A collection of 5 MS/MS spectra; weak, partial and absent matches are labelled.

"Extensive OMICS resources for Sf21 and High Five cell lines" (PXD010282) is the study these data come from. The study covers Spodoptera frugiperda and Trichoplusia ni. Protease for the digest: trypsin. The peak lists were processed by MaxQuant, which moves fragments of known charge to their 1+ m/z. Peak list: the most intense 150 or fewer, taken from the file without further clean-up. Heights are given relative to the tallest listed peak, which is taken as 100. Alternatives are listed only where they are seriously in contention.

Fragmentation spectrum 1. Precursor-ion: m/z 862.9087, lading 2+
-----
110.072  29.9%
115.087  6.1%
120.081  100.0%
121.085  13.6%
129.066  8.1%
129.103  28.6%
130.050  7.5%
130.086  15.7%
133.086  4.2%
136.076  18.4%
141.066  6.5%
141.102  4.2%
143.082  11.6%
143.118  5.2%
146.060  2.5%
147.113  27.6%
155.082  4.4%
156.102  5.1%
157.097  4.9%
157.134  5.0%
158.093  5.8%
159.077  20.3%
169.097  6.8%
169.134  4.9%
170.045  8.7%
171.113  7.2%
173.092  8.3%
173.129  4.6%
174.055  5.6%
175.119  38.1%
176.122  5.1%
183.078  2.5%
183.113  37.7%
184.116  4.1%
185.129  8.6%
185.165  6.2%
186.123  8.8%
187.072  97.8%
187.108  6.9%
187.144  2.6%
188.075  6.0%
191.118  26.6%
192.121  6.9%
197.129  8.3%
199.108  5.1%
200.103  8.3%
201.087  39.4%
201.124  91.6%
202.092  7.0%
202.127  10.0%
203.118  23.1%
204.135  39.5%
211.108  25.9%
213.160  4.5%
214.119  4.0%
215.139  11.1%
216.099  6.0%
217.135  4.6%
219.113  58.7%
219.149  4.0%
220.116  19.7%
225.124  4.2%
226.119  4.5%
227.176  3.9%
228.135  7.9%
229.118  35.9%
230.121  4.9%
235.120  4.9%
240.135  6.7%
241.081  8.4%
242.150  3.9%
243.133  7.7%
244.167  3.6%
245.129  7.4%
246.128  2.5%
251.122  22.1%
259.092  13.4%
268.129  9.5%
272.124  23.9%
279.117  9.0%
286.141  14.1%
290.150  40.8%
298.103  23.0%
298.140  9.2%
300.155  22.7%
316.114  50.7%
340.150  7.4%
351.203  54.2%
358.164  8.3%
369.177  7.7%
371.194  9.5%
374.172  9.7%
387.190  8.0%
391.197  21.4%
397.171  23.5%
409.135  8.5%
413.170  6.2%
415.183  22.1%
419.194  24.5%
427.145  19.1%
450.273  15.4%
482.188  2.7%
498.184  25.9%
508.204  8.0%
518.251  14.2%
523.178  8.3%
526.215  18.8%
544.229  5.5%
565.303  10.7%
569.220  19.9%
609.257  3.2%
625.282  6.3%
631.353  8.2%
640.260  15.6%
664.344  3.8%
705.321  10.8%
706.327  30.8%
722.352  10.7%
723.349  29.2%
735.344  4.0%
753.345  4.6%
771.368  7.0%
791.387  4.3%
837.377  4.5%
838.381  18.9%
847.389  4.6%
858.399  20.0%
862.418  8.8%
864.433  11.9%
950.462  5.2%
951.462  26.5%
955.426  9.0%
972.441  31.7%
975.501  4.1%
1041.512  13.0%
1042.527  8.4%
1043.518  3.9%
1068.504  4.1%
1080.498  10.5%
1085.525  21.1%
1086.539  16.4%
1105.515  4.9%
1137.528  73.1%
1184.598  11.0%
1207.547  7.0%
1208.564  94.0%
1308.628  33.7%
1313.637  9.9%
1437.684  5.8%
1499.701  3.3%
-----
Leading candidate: FAAEVAGELDW(+31.99)LSER [0.55]
Measured neutral mass: 1723.803 Da
Fragment assignments:
- 120.08: imm(F)
- 121.09: imm(F) isotope
- 158.09: y1-NH3+
- 175.12: y1+
- 176.12: y1+ isotope
- 191.12: a2+
- 192.12: a2+ isotope
- 219.11: b2+
- 220.12: b2+ isotope
- 290.15: b3+
- 374.17: y3-NH3+
- 391.20: y3+
- 419.19: b4+
- 518.25: b5+
- 705.32: y5-NH3+
- 722.35: y5+
- 837.38: y6+
- 950.46: y7+
- 1207.55: y10+

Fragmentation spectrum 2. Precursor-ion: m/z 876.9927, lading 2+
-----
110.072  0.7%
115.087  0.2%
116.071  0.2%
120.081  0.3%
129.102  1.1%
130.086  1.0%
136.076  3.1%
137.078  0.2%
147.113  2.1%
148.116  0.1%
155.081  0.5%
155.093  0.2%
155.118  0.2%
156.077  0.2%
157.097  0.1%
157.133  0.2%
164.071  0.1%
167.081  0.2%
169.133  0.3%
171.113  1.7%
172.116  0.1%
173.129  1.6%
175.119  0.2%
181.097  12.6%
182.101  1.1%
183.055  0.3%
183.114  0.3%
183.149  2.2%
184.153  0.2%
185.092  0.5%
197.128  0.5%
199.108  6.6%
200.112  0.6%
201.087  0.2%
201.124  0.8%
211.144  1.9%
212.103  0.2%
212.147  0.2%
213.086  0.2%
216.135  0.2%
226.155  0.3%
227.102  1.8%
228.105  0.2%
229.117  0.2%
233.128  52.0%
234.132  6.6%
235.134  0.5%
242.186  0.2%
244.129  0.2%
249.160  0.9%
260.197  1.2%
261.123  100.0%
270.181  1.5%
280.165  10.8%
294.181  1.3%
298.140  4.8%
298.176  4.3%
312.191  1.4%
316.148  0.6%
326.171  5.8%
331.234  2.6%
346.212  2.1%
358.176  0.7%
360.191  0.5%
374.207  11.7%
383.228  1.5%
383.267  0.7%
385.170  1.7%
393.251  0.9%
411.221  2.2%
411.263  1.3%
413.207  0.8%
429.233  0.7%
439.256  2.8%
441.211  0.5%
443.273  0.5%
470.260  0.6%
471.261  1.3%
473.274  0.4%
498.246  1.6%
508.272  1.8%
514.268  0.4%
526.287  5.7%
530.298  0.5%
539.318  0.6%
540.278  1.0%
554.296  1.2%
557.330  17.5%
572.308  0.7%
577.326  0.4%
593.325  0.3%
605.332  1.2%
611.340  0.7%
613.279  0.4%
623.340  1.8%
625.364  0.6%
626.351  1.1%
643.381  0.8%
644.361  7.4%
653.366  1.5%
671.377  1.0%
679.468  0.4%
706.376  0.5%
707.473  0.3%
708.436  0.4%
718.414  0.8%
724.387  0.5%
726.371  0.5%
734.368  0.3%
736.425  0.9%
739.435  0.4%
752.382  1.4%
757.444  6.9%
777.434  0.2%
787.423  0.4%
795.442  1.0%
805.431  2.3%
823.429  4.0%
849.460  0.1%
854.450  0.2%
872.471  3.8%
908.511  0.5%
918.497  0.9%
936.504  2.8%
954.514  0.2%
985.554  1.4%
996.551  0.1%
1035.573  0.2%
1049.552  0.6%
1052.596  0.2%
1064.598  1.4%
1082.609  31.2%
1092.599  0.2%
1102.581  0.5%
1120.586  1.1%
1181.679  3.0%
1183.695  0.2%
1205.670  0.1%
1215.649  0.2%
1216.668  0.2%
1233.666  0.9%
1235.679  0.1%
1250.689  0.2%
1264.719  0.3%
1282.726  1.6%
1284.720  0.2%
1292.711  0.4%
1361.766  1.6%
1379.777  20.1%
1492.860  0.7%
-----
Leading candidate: PYIPTVPLDLSPEAIK [0.99]
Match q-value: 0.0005
Measured neutral mass: 1751.971 Da
Fragment assignments:
- 129.10: y1-H2O+
- 130.09: y1-NH3+
- 136.08: imm(Y)
- 137.08: imm(Y) isotope
- 147.11: y1+
- 148.12: y1+ isotope
- 157.10: SP-CO internal
- 167.08: SP-H2O internal
- 169.13: VP-CO internal
- 171.11: PT-CO internal
- 172.12: PT-CO internal isotope
- 173.13: TV-CO internal
- 181.10: PT-H2O internal
- 182.10: PT-H2O internal isotope
- 183.11: TV-H2O internal
- 183.15: IP-CO internal
- 184.15: IP-CO internal isotope
- 185.09: SP internal
- 197.13: VP internal
- 199.11: PT internal
- 200.11: PT internal isotope
- 201.09: EA internal
- 201.12: TV internal
- 211.14: IP internal
- 212.15: IP internal isotope
- 227.10: PE internal
- 228.11: PE internal isotope
- 229.12: LD internal
- 233.13: a2+
- 234.13: a2+ isotope
- 235.13: a2+ 2nd isotope
- 242.19: y2-H2O+
- 260.20: y2+
- 261.12: b2+
- 280.17: PTV-H2O internal
- 294.18: IPT-H2O internal
- 298.14: PEA internal
- 298.18: PTV internal
- 312.19: IPT internal
- 316.15: DLS internal
- 326.17: PLD internal
- 331.23: y3+
- 346.21: a3+
- 374.21: b3+
- 385.17: SPEA internal
- 411.22: PEAI internal
- 411.26: IPTV internal
- 429.23: LDLS internal
- 439.26: PLDL internal
- 471.26: b4+
- 526.29: PLDLS internal
- 539.32: y5-H2O+
- 554.30: b5-H2O+
- 557.33: y5+
- 572.31: b5+
- 623.34: PTVPLD internal
- 626.35: y6-H2O+
- 643.38: a6+
- 644.36: y6+
- 653.37: b6-H2O+
- 671.38: b6+
- 739.44: y7-H2O+
- 757.44: y7+
- 872.47: y8+
- 985.55: y9+
- 1064.60: y10-H2O+
- 1082.61: y10+
- 1181.68: y11+
- 1264.72: y12-H2O+
- 1282.73: y12+
- 1361.77: y13-H2O+
- 1379.78: y13+
- 1492.86: y14+

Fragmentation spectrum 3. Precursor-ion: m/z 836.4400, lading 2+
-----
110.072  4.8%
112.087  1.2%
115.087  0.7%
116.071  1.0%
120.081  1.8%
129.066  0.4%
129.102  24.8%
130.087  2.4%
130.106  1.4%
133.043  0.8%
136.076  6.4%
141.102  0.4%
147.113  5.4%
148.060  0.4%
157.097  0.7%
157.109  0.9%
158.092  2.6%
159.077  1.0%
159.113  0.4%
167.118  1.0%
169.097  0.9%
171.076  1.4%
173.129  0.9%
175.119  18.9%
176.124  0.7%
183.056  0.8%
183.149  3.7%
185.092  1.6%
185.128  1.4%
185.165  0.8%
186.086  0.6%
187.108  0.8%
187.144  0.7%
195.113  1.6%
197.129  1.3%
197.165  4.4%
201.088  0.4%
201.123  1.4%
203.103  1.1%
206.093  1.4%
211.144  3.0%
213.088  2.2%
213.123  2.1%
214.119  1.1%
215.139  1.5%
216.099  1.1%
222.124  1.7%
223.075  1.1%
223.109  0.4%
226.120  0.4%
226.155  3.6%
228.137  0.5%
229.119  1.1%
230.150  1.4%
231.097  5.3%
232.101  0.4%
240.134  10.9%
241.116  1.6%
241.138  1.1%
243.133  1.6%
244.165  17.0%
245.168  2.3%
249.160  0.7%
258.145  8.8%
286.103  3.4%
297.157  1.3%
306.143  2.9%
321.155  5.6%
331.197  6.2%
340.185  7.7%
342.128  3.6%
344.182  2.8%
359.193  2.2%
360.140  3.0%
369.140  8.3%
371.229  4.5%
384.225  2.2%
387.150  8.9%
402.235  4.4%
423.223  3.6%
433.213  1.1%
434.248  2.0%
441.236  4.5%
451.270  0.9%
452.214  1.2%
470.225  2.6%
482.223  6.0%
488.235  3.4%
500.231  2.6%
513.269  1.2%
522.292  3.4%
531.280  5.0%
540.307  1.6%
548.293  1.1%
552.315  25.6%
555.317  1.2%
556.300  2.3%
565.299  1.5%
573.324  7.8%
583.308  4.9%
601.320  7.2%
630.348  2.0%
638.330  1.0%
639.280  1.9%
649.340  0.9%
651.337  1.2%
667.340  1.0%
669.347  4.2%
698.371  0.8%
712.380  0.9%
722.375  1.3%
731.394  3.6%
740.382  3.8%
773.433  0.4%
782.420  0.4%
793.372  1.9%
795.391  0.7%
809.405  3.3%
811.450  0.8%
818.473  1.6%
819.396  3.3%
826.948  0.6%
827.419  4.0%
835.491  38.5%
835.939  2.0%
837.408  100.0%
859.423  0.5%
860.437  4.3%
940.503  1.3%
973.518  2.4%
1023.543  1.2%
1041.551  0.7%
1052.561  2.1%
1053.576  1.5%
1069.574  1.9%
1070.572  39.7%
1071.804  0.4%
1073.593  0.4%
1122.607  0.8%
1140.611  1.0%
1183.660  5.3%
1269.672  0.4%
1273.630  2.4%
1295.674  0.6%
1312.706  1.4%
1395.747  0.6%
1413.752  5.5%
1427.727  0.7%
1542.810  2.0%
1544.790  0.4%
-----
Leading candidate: KETELPIETVEASPK selected as M+1 [0.90]
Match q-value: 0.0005
Measured neutral mass: 1670.865 Da (M+1 peak)
Fragment assignments:
- 129.10: y1-H2O+
- 130.09: y1-NH3+
- 130.11: y1-H2O+ isotope
- 147.11: y1+
- 226.16: y2-H2O+
- 230.15: a2+
- 240.13: b2-H2O+
- 241.12: b2-NH3+
- 241.14: b2-H2O+ isotope
- 244.17: y2+
- 245.17: y2+ isotope
- 258.15: b2+
- 331.20: y3+
- 340.19: ELP internal
- 342.13: ETE-H2O internal
- 344.18: TEL internal
- 359.19: b3+
- 360.14: ETE internal
- 384.23: y4-H2O+
- 402.24: y4+
- 441.24: TELP internal
- 470.23: b4-H2O+
- 488.24: b4+
- 513.27: y5-H2O+
- 531.28: y5+
- 540.31: PIETV internal
- 573.32: a5+
- 583.31: b5-H2O+
- 601.32: b5+
- 630.35: y6+
- 669.35: PIETVE internal
- 698.37: b6+
- 731.39: y7+
- 811.45: b7+
- 826.95: prec-H2O++
- 860.44: y8+
- 940.50: b8+
- 973.52: y9+
- 1023.54: b9-H2O+
- 1041.55: b9+
- 1052.56: y10-H2O+
- 1070.57: y10+
- 1122.61: b10-H2O+
- 1140.61: b10+
- 1183.66: y11+
- 1295.67: y12-NH3+
- 1312.71: y12+
- 1395.75: y13-H2O+
- 1413.75: y13+
- 1427.73: b13+

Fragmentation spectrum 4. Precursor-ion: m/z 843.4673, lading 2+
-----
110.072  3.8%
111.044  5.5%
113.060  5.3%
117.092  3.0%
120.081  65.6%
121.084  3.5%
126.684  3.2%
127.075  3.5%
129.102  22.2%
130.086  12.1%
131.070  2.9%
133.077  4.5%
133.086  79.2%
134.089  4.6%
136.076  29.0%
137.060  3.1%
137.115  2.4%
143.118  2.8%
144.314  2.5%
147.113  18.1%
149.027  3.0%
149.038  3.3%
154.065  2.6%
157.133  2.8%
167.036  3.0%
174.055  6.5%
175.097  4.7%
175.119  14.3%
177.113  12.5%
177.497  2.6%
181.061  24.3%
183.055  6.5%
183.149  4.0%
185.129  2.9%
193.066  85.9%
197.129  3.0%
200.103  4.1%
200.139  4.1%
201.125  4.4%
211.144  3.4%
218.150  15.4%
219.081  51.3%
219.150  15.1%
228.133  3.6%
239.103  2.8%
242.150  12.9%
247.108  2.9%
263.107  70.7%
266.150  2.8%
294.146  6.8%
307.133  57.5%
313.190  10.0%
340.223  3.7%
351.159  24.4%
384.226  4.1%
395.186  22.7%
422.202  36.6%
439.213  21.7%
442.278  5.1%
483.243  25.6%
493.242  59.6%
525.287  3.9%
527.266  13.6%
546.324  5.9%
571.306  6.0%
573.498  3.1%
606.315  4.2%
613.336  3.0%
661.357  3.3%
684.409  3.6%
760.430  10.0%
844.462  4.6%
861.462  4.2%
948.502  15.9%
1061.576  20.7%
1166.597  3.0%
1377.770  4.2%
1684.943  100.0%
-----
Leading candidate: QALQALLSTVDTNLAK [0.80]
Measured neutral mass: 1684.920 Da
Fragment assignments:
- 129.10: y1-H2O+
- 130.09: y1-NH3+
- 147.11: y1+
- 200.10: b2+
- 200.14: y2-H2O+
- 201.13: y2-NH3+
- 218.15: y2+
- 313.19: b3+
- 546.32: y5+
- 661.36: y6+
- 760.43: y7+
- 861.46: y8+
- 948.50: y9+
- 1061.58: y10+

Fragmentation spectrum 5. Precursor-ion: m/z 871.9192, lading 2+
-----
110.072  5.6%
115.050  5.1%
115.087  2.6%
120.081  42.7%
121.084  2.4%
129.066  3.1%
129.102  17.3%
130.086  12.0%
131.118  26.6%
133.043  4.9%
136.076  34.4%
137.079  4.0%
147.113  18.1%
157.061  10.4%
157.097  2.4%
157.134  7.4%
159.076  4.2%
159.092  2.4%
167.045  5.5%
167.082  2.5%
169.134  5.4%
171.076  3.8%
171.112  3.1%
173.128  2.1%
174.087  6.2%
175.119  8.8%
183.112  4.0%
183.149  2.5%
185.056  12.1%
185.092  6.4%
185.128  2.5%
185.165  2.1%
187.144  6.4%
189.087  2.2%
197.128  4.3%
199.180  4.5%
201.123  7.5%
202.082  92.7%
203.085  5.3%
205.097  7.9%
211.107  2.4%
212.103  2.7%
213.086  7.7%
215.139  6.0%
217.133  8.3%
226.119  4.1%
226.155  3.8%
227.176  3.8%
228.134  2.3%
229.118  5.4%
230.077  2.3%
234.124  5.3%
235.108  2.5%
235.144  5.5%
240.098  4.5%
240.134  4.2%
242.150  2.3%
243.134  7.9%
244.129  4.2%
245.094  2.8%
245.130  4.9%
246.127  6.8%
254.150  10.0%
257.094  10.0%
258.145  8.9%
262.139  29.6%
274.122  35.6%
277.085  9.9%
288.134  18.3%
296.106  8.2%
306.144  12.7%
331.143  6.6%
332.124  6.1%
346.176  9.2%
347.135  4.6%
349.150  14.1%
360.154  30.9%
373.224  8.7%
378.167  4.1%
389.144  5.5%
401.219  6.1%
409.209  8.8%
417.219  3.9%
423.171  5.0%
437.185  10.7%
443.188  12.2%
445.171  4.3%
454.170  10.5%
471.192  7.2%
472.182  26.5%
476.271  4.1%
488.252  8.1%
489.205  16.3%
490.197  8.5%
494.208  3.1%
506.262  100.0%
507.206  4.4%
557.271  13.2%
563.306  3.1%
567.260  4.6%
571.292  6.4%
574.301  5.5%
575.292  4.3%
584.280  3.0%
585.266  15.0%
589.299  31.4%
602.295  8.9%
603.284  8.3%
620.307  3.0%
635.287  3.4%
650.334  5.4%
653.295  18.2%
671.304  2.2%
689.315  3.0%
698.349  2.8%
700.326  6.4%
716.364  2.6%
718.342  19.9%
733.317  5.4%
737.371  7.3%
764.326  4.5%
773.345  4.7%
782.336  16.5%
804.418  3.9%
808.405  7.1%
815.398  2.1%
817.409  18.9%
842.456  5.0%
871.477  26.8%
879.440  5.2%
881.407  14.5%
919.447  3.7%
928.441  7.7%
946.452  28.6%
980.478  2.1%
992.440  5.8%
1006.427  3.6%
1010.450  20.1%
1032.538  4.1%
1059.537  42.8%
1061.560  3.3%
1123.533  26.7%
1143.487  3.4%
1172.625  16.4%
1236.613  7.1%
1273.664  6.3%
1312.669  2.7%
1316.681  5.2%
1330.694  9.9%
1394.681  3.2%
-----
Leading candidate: SNFGTIIEVEM(+15.99)PFDK [0.99]
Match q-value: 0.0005
Measured neutral mass: 1741.824 Da
Fragment assignments:
- 120.08: imm(F)
- 121.08: imm(F) isotope
- 129.10: y1-H2O+
- 130.09: y1-NH3+
- 147.11: y1+
- 159.08: GT internal
- 174.09: a2+
- 185.06: b2-NH3+
- 187.14: TI-CO internal
- 197.13: TI-H2O internal
- 199.18: II-CO internal
- 201.12: EV-CO internal
- 202.08: b2+
- 203.09: b2+ isotope
- 205.10: FG internal
- 211.11: EV-H2O internal
- 215.14: TI internal
- 217.13: PF-CO internal
- 227.18: II internal
- 229.12: EV internal
- 243.13: IE internal
- 244.13: y2-H2O+
- 245.09: M(+15.99)P internal
- 245.13: PF internal
- 262.14: y2+
- 277.09: EM(+15.99) internal
- 288.13: FGT-H2O internal
- 306.14: FGT internal
- 331.14: b3-H2O+
- 332.12: b3-NH3+
- 349.15: b3+
- 360.15: PFD internal
- 389.14: b4-NH3+
- 409.21: y3+
- 488.25: y4-H2O+
- 489.21: b5-H2O+
- 490.20: b5-NH3+
- 506.26: y4+
- 589.30: y5-CH4SO+
- 602.30: b6-H2O+
- 620.31: b6+
- 635.29: y5-H2O+
- 653.30: y5+
- 716.36: b7-NH3+
- 718.34: y6-CH4SO+
- 764.33: y6-H2O+
- 782.34: y6+
- 817.41: y7-CH4SO+
- 881.41: y7+
- 946.45: y8-CH4SO+
- 992.44: y8-H2O+
- 1010.45: y8+
- 1059.54: y9-CH4SO+
- 1123.53: y9+
- 1172.63: y10-CH4SO+
- 1236.61: y10+
- 1273.66: y11-CH4SO+
- 1330.69: y12-CH4SO+
- 1394.68: y12+